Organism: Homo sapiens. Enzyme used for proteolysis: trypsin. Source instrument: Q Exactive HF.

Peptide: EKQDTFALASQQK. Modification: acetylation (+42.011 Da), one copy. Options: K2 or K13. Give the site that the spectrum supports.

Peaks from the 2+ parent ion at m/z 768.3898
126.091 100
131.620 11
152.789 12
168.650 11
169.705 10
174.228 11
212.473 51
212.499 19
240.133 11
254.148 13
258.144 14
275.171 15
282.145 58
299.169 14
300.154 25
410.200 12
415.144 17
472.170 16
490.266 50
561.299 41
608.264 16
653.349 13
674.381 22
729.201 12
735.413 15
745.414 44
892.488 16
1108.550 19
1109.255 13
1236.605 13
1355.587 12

When tested against y4 at 490.266, y5 at 561.299 and y7 at 745.414, the placement at K2 holds and the placement at K13 does not. K2 is the modified position, so the peptide reads EK[Acetyl]QDTFALASQQK.

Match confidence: 98%
Ions assigned: immonium K(ac)-NH3 = 126.091; b2-H2O = 282.145; y4 = 490.266; y7 = 745.414; y5 = 561.299; b2 = 300.154; y6 = 674.381; y10 = 1108.550; y8 = 892.488; y2 = 275.171; y2-NH3 = 258.144; int K[Acetyl]Q = 299.169; y11 = 1236.605; b3-H2O = 410.200